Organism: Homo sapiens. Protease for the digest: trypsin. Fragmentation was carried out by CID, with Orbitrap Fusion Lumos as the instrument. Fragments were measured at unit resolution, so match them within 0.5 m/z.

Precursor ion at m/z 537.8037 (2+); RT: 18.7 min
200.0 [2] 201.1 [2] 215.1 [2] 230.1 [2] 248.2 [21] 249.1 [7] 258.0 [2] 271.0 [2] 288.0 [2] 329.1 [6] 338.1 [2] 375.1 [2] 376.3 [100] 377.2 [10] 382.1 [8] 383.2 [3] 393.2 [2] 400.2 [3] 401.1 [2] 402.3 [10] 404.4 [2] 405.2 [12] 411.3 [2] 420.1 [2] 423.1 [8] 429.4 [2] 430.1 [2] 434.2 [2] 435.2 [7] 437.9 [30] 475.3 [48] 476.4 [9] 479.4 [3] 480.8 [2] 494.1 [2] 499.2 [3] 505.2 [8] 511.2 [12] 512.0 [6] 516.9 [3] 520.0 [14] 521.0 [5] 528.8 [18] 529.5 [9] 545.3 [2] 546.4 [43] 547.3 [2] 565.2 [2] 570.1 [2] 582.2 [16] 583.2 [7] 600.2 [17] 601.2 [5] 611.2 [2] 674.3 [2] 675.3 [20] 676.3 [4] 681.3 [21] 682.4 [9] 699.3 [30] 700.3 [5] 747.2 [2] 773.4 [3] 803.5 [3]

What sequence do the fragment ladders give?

The precursor m/z of 537.8037 at charge 2+ translates to a neutral mass of 1073.593 Da.

Reading the y ions from the C-terminus, with water plus a proton (19.018) as the start:
y1 376.3: +357.3 = K(+229.16)
y2 475.3: +99.0 = V
y3 546.4: +71.1 = A
y4 675.3: +128.9 = E
y5 803.5: +128.2 = Q
Beyond the last y ion, up to the whole peptide (MH+): 271.1 = a gap consistent with D + R

The b-ion series, read from the N-terminus, with a start of 1.007 (one proton):
b2 201.1: +200.1 = a gap consistent with A + E, or L/I + S, or T + V
b4 400.2: +199.1 = a gap consistent with A + Q
b6 600.2: +200.0 = a gap consistent with A + E, or L/I + S, or T + V
b7 699.3: +99.1 = V
Delta (MH+ - H2O - last b): 357.3 = K(+229.16)

Joining the ladders at b 201.1 and y 803.5: 71.0 = A

These steps get as far as (200.1 Da)AQEAVK(tmt), leaving the gaps open.

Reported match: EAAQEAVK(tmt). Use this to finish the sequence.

Gap 200.1 -> EA (200.080)
The whole peptide comes to 1073.592 Da, against 1073.593 measured.

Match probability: 0.99
Labelled peaks: y1 +K(tmt) 376.3, y2 +V 475.3, y3 +A 546.4, y4 +E 675.3, y5 +Q 803.5, y5++ 402.3, y6++ +A 437.9, b2 +EA 201.1, b4 +AQ 400.2, b6 +EA 600.2, b7 +V 699.3, b4-H2O 382.1, b5-H2O 511.2, b6-H2O 582.2, b7-H2O 681.3, prec-H2O++ 528.8, y1 isotope 377.2, y2 isotope 476.4, y3 isotope 547.3, b6 isotope 601.2, y4 isotope 676.3, b7-H2O isotope 682.4, b7 isotope 700.3